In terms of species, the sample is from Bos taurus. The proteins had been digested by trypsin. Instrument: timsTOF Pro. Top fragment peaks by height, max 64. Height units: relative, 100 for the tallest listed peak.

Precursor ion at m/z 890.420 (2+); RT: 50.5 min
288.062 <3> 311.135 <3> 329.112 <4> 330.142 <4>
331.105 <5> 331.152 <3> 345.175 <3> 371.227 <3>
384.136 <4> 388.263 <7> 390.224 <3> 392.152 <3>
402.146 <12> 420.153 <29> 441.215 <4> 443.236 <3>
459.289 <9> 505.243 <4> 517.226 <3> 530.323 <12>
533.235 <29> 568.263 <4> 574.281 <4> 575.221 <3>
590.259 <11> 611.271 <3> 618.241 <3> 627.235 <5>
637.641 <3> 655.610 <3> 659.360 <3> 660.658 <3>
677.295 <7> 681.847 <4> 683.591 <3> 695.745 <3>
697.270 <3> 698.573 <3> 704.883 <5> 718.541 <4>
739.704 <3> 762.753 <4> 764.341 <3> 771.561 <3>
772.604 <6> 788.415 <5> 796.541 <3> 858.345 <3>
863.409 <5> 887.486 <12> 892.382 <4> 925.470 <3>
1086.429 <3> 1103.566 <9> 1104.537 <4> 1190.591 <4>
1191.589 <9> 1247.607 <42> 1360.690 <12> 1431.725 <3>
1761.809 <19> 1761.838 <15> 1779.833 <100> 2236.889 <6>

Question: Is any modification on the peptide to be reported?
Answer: Yes, modified as follows: carbamidomethylation on C1.

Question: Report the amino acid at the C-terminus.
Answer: Lysine (K).

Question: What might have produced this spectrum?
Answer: C[Carbamidomethyl]TSALGSSEVEEAAQLK [confident, 99%]

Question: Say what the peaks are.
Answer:
y4 459.289
y5 530.323
y6 659.360
y7 788.415
y8 887.486
y10 1103.566
y11 1190.591
y12 1247.607
y13 1360.690
y14 1431.725
b4 420.153
b5 533.235
b6 590.259
b7 677.295
y3-NH3 371.227
b3-H2O 331.105
b4-H2O 402.146
a5 505.243
precursor 1779.833
int(LGSS) 345.175

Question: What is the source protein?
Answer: Ribosome binding protein 1 (RRBP1, F1MDC1), residues 1476 to 1492.

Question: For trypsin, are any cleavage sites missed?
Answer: The peptide contains none.

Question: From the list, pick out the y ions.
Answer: y4, y5, y6, y7, y8, y10, y11, y12, y13 and y14.